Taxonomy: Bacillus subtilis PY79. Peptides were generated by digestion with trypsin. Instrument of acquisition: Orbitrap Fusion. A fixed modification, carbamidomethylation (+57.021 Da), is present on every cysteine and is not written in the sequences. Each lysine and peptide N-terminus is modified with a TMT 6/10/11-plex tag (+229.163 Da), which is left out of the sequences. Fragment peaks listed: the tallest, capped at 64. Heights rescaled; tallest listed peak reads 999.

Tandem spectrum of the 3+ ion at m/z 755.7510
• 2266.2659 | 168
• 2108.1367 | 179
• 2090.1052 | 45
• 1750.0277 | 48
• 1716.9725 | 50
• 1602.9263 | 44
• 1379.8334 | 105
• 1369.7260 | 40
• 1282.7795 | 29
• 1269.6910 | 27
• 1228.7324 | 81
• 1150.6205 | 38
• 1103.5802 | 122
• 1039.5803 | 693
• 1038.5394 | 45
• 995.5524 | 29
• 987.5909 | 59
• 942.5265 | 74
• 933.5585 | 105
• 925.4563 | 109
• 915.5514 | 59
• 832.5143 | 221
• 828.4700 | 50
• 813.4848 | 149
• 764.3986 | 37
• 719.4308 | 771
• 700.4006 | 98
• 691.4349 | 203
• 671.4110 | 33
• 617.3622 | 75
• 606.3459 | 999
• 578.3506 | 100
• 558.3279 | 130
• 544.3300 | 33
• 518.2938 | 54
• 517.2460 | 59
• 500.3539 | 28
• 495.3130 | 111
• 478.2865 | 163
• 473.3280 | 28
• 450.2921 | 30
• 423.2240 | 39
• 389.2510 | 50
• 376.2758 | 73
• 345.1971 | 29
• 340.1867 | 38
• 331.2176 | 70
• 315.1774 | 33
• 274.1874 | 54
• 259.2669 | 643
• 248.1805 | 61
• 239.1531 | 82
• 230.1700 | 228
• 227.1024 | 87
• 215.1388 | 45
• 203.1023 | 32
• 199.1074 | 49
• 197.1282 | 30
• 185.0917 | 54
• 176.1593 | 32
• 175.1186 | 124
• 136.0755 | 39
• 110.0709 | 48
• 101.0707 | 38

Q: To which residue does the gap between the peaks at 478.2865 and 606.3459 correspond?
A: Taking the difference yields 128.0594, in agreement with glutamine (Q), residue mass 128.0586.

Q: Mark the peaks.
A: 101.0707: imm Q, 175.1186: y1, 230.1700: whole tag, 331.2176: b1, 340.1867: internal PEL, 389.2510: y3, 450.2921: a2, 478.2865: b2, 518.2938: y4, 578.3506: a3, 606.3459: b3, 617.3622: y5, 691.4349: a4, 700.4006: y6-64, 719.4308: b4, 764.3986: y6, 813.4848: y7-64, 832.5143: b5, 915.5514: b6-18, 933.5585: b6, 942.5265: y8-64, 1039.5803: y9-64, 1103.5802: y9, 1369.7260: y12-64

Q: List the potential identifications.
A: TFQIITTQPELM(ox)VETIR - very strong

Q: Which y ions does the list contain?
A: y1, y3, y4, y5, y6 and y9.

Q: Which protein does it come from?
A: UPF0750 membrane protein YdeO (ydeO, P96672), residues 206 to 222.

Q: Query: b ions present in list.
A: b1, b2, b3, b4, b5 and b6.

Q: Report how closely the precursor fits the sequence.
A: m/z (calc) = 755.7502; error = +1.0 ppm.